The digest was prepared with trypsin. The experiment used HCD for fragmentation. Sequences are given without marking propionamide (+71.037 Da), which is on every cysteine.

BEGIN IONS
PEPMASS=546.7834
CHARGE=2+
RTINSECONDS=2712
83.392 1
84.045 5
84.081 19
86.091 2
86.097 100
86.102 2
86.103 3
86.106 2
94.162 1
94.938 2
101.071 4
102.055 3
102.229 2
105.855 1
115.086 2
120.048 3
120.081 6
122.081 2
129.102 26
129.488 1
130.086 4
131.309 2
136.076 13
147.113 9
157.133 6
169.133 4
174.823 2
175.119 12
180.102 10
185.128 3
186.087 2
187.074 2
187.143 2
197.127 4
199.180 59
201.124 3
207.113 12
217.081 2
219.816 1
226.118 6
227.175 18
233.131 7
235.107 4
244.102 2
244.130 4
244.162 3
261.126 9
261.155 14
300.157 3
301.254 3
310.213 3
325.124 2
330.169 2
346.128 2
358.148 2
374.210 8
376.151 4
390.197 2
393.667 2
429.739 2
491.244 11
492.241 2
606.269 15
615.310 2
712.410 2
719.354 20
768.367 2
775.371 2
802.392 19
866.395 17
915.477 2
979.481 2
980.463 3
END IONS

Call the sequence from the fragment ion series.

From precursor m/z 546.7834 and charge 2+, the neutral mass comes to 1091.552 Da.

y series | from C-terminus | start H2O + H+ (19.018):
y1 147.113: +128.095 = K
y2 261.155: +114.042 = N
y3 390.197: +129.042 = E
y4 491.244: +101.047 = T
y5 606.269: +115.025 = D
y6 719.354: +113.085 = L/I
y7 866.395: +147.041 = M(+15.99)
y8 979.481: +113.086 = L/I
Last y ion to whole peptide (MH+): 113.08 = L/I

Here is the b series, read from the N-terminus and starting from a proton (1.007):
b2 227.175: +226.168 = a mass that would fit L/I + L/I
b3 374.210: +147.035 = M(+15.99)

LLM[Oxidation]LDTENK, calculated mass 1091.553 Da, is the peptide that was matched. Note that the steps do not separate L from I.

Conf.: 0.99
Marked peaks: 147.113 -> y1; 261.155 -> y2; 390.197 -> y3; 491.244 -> y4; 606.269 -> y5; 719.354 -> y6; 866.395 -> y7; 979.481 -> y8; 227.175 -> b2; 374.210 -> b3; 129.102 -> y1-H2O; 130.086 -> y1-NH3; 244.130 -> y2-NH3; 802.392 -> y7-CH4SO; 915.477 -> y8-CH4SO; 310.213 -> b3-CH4SO; 199.180 -> a2; 217.081 -> DT internal; 233.131 -> LM[Oxidation]-CO internal; 261.126 -> LM[Oxidation] internal; 376.151 -> M[Oxidation]LD internal; 84.045 -> immonium E-H2O; 84.081 -> immonium K-NH3; 86.097 -> immonium L/I; 102.055 -> immonium E